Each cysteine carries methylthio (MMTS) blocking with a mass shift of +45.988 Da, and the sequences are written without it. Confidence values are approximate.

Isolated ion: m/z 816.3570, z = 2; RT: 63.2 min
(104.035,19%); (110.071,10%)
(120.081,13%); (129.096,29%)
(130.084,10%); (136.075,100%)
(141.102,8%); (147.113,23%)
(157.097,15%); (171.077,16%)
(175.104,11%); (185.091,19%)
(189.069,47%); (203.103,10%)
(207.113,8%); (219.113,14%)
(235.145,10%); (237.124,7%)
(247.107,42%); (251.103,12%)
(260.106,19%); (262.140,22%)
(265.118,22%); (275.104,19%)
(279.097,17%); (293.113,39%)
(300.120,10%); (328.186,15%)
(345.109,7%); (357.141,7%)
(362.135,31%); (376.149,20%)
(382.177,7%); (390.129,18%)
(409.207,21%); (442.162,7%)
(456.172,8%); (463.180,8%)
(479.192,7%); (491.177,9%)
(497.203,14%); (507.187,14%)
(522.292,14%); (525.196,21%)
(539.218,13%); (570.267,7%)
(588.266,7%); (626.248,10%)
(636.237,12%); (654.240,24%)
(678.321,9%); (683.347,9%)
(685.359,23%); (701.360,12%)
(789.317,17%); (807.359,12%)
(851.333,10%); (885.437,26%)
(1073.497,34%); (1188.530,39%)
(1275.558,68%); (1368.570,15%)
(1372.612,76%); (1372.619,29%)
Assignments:
147.113 y1 +K
262.140 y2 +D
409.207 y3 +F
522.292 y4 +L
685.359 y5 +Y
885.437 y7 +AE
1073.497 y9 +GM
1188.530 y10 +N[+0.9840]
1275.558 y11 +S
1372.612 y12 +P
189.069 b2 +MG
260.106 b3 +A
130.084 y1-NH3
807.359 p-H2O++
157.097 int. PS-CO
185.091 int. PS
265.118 int. EY-CO
275.104 int. EY-H2O
293.113 int. EY
300.120 int. PSN[+0.9840]
357.141 int. PSN[+0.9840]G
120.081 immonium F
136.075 immonium Y
Leading candidate: MGAPSN[+0.9840]GMAEYLFDK
Confidence: 0.99
Molecular formula: C71H106N16O24S2
Theoretical neutral mass: 1630.7007 Da
Precursor error: -0.8 ppm
Intensity explained: 54%
Backbone bonds with an ion: 11 of 14
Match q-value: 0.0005
Source protein: Ferritin (AOXY_G31626, A0AAD8FU36)
Protein positions: 155-169

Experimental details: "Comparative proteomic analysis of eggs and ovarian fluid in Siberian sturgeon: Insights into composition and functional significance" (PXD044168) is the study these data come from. Sample from Acipenser baerii. Peptides were produced with trypsin as the protease. Tandem mass spectra were obtained on Orbitrap Exploris 480.